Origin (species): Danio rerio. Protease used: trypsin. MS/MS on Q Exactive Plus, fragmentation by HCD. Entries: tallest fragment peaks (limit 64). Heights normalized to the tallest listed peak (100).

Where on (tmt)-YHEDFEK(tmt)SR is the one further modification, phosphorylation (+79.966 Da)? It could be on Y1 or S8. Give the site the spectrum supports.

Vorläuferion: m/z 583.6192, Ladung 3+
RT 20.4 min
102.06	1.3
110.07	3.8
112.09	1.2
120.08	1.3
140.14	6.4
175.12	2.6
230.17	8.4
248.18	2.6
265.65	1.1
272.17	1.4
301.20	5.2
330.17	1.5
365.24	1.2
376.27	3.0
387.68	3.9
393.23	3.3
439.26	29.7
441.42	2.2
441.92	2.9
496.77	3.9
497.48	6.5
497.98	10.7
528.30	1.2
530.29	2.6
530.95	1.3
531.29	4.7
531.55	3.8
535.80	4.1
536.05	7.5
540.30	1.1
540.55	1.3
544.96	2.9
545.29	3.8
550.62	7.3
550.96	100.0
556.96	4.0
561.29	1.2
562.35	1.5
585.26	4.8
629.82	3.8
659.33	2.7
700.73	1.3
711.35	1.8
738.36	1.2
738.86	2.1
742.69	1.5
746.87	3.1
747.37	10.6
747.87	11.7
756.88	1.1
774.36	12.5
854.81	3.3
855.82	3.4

The site of modification is S8; the peptide is (tmt)-YHEDFEK(tmt)S(ph)R. b4++ at 387.68, b1 at 393.23 and b4 at 774.36 will fit S8 but will not fit Y1.

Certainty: 0.99
Interpreted peaks: 102.06 imm E, 110.07 imm H, 112.09 imm R-NH3, 120.08 imm F, 175.12 y1, 230.17 tag ion, 265.65 b2++, 301.20 y3-H3PO4++, 330.17 b3++, 365.24 a1, 387.68 b4++, 393.23 b1, 439.26 y5-H3PO4++, 496.77 y6-H3PO4++, 530.29 b2, 550.96 precursor-H3PO4+++, 561.29 y7-H3PO4++, 629.82 y8-H3PO4++, 659.33 b3, 774.36 b4